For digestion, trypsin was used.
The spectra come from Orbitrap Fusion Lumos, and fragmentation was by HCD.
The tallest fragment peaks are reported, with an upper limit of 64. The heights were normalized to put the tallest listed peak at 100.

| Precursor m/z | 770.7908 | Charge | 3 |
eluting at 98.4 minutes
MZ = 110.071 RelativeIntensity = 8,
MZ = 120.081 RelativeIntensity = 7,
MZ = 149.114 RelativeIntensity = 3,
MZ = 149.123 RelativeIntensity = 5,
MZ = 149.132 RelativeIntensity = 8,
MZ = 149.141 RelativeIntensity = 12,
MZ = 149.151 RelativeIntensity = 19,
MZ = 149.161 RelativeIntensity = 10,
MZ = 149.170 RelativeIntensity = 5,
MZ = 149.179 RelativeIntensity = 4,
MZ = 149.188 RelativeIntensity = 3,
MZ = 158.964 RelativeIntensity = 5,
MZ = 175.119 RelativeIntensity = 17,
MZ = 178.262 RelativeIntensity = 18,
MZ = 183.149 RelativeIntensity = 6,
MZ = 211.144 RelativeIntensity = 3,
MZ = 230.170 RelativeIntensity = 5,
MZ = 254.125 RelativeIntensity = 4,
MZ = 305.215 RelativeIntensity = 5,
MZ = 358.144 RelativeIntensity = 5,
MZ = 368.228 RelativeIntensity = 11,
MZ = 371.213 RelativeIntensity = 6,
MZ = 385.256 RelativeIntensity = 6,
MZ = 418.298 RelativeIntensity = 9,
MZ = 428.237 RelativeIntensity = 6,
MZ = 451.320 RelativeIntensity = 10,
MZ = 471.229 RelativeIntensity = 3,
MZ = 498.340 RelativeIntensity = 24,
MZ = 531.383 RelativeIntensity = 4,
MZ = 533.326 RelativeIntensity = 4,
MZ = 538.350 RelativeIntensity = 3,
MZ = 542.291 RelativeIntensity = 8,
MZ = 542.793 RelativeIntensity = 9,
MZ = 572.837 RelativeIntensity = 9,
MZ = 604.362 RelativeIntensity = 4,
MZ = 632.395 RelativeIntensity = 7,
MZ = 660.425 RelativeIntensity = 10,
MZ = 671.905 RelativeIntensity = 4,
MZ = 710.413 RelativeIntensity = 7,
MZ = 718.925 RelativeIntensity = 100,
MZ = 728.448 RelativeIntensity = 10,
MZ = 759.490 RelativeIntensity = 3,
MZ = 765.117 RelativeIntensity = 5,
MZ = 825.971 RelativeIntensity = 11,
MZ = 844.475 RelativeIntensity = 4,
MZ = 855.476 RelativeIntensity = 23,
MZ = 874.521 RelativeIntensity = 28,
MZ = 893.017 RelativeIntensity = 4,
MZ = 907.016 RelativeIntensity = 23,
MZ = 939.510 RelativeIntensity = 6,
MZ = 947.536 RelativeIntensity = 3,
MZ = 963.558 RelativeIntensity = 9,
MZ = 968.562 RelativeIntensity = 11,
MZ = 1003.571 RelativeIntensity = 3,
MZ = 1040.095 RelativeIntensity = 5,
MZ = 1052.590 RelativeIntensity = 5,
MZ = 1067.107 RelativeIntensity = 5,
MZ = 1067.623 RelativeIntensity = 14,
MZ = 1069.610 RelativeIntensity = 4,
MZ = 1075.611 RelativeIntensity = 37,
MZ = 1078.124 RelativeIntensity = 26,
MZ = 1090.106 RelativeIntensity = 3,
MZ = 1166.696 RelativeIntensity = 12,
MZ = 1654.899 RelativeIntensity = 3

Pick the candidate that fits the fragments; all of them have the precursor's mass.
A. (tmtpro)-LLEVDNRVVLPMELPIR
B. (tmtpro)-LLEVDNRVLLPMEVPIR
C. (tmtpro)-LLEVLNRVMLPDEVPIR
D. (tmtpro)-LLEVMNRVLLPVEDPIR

Option A.

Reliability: confident
Labelled peaks: 718.925 -> y12^2+; 874.521 -> b5; 498.340 -> y4; 855.476 -> y7; 907.016 -> b13^2+; 175.119 -> y1; 1067.623 -> y9; 1166.696 -> y10; 368.228 -> y3-NH3; 825.971 -> y14^2+; 968.562 -> y8; 728.448 -> b10^2+; 660.425 -> b3; 572.837 -> b7^2+; 963.558 -> b14^2+; 418.298 -> b1; 710.413 -> y12-NH3^2+; 385.256 -> y3; 183.149 -> int LP-CO; 428.237 -> y7^2+; 358.144 -> int PME; 305.215 -> tag ion; 765.117 -> precursor-NH3^3+; 531.383 -> b2; 671.905 -> b9^2+; 1003.571 -> b15-NH3^2+; 211.144 -> int LP; 759.490 -> b4; 471.229 -> int LPME